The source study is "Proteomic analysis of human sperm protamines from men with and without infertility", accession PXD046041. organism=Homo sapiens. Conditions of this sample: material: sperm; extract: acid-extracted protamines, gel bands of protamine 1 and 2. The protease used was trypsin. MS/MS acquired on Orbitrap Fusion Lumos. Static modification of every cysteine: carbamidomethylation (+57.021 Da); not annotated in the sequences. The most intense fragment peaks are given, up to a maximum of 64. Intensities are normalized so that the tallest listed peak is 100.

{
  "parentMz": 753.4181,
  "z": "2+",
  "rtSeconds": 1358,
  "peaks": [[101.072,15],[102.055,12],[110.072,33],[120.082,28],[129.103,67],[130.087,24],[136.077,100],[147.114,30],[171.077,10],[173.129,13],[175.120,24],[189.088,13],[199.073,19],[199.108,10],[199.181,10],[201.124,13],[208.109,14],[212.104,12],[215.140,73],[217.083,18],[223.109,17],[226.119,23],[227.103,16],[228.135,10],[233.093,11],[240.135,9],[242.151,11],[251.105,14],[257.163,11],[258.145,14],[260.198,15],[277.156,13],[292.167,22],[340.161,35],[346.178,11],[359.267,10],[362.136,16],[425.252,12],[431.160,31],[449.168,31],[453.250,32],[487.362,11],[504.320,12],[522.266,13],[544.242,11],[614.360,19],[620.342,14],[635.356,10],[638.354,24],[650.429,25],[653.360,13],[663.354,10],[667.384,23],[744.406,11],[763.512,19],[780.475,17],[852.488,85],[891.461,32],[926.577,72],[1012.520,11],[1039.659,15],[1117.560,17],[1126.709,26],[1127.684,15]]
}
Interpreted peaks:
- y(1) +K, 147.11
- y(2) +L, 260.20
- y(3) +V, 359.27
- y(4) +K, 487.36
- y(5) +Y, 650.43
- y(6) +I, 763.51
- y(7) +Y, 926.58
- y(8) +I, 1039.66
- b(2) +ES, 217.08
- y(1)-18, 129.10
- y(1)-17, 130.09
- b(2)-18, 199.07
- b(3)-18, 362.14
- b(4)-18, 449.17
- a(1), 102.06
- a(2), 189.09
- internal IYKV, 504.32
- imm(Y), 136.08
Possible peptides: {"ESYSIYIYKVLK": "almost certain"}
PTMs: none; Elemental formula: C73H112N14O20; Share of listed intensity explained: 36%; Bond coverage: 9 of 11; Protein's organism: Homo sapiens; Precursor neutral mass: 1504.822 Da